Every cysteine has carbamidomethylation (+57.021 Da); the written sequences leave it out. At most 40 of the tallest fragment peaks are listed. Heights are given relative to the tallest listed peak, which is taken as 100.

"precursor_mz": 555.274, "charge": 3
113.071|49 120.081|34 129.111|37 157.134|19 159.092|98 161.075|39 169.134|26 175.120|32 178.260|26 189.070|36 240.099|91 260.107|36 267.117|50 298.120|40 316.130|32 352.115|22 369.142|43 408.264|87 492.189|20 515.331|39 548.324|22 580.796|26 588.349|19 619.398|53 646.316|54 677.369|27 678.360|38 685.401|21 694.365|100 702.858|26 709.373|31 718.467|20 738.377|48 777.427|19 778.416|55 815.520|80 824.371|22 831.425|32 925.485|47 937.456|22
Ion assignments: 161.075: a2; 175.120: y1; 189.070: b2; 260.107: b3; 580.796: y10++; 646.316: y11++; 694.365: y6; 702.858: y12++; 738.377: y13++; 831.425: y7
Assignment: GMALMDTLHPVHEGR
Match confidence: 0.99
Modified residues: none
Elemental formula: C70H114N22O21S2
Intensity explained: 26%
Taxon: Rhizobium etli
Neutral mass: 1662.800 Da

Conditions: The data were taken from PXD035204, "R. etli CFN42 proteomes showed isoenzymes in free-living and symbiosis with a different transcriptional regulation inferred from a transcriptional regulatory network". Biological source: Rhizobium etli CFN 42. Sample details: strain: CFN42; material: free-living cells; setting: free-living culture; time: 6 h growth; medium: minimal medium with ammonium chloride and succinate. Digested with trypsin. Instrument: LTQ (fragmentation by HCD).